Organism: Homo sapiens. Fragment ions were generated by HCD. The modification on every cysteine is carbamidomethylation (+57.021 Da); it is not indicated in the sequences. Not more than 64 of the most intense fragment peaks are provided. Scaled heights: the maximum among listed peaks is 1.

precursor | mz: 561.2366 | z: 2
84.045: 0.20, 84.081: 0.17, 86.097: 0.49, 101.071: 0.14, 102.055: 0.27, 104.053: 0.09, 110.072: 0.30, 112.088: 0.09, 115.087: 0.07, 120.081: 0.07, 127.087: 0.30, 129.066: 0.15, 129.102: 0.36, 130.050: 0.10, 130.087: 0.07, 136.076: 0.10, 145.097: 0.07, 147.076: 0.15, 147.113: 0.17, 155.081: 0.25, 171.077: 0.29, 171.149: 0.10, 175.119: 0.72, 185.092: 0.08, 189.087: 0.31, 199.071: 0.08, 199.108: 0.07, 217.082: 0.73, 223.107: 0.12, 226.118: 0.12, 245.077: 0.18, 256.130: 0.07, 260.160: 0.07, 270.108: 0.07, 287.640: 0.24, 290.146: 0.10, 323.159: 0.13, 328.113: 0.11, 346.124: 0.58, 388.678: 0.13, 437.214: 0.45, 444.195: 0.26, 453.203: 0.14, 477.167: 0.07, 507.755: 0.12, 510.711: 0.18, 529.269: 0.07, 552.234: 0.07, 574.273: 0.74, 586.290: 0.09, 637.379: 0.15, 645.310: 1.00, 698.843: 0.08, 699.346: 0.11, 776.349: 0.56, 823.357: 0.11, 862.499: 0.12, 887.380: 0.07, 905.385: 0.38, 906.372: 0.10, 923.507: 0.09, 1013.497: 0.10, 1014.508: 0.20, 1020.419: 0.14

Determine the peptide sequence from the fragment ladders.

With m/z 561.2366 and charge 2+, the precursor has a neutral mass of 1120.459 Da.

y-ion series, C-terminus onward, starting at 19.018 (water plus a proton):
y1 175.119: +156.101 = R
y2 290.146: +115.027 = D
y3 437.214: +147.068 = F
y4 574.273: +137.059 = H
y5 645.310: +71.037 = A
y6 776.349: +131.039 = M
y7 905.385: +129.036 = E
y8 1020.419: +115.034 = D
The gap from the last y ion to the whole peptide (MH+) is 101.05, which corresponds to T

The b series goes from the N-terminus, and its starting value is a proton (1.007):
b2 217.082: +216.075 = possibly D + T, or E + S
b3 346.124: +129.042 = E
b4 477.167: +131.043 = M

Match = TDEMAHFDR, mass (calc.) = 1120.461 Da.

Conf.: 99%
Labelled peaks: 84.045 = E-H2O immonium, 102.055 = E immonium, 104.053 = M immonium, 110.072 = H immonium, 112.088 = R-NH3 immonium, 120.081 = F immonium, 175.119 = y1, 189.087 = a2, 199.071 = b2-H2O, 217.082 = b2, 245.077 = int DE, 287.640 = y4^2+, 290.146 = y2, 323.159 = y5^2+, 328.113 = b3-H2O, 346.124 = b3, 388.678 = y6^2+, 437.214 = y3, 444.195 = y7-H2O^2+, 453.203 = y7^2+, 477.167 = b4, 510.711 = y8^2+, 552.234 = parent-H2O^2+, 574.273 = y4, 645.310 = y5, 776.349 = y6, 887.380 = y7-H2O, 905.385 = y7, 1020.419 = y8